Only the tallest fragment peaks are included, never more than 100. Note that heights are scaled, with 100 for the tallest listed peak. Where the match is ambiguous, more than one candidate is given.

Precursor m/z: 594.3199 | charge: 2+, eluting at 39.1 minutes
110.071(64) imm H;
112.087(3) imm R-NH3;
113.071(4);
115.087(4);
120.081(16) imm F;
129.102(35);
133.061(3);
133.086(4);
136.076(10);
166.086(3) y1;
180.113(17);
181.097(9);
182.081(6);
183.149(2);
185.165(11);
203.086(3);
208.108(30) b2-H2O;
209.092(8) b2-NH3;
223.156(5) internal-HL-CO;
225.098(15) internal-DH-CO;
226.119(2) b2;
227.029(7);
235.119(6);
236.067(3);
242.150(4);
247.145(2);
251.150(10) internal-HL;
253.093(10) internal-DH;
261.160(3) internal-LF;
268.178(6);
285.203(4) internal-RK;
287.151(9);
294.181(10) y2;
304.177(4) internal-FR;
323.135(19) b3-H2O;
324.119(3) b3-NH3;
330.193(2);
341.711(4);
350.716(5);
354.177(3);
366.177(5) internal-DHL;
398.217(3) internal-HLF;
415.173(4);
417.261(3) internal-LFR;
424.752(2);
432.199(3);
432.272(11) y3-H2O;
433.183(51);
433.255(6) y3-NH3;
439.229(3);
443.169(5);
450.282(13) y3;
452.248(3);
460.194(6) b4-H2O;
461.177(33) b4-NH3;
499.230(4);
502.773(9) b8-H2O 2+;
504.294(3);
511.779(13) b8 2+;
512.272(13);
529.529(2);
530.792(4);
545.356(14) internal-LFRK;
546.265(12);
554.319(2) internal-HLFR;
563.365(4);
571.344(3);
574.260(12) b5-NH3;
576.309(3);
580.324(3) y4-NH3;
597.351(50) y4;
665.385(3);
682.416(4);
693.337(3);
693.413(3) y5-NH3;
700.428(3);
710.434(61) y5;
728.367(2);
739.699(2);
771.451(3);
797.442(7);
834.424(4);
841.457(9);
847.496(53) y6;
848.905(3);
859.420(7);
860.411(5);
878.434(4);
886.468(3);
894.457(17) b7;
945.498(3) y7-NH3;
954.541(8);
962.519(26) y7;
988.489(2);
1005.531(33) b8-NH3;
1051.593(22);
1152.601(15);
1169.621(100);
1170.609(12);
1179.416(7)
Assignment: QPDHLFRKF (0.99)
Formula: C56H82N16O13; Calculated mass: 1186.6247 Da; Explained intensity: 54%; Bonds covered: 7 of 8; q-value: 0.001; Source protein: HLA class II histocompatibility antigen, DO alpha chain (HLA-DOA, P06340); Species: Homo sapiens; Order not shown by the fragments: Q1-P2

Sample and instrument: Sample from Homo sapiens. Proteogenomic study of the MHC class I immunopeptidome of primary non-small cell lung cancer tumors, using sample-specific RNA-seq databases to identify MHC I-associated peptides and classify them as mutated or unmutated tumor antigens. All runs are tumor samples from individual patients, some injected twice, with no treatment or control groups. The sample: material: lung tumor tissue; clinical group: non-small cell lung carcinoma; extract: MHC class I immunoprecipitation (W6/32), eluted peptides. The workflow contained no protease digestion step. Acquisition instrument: orbitrap.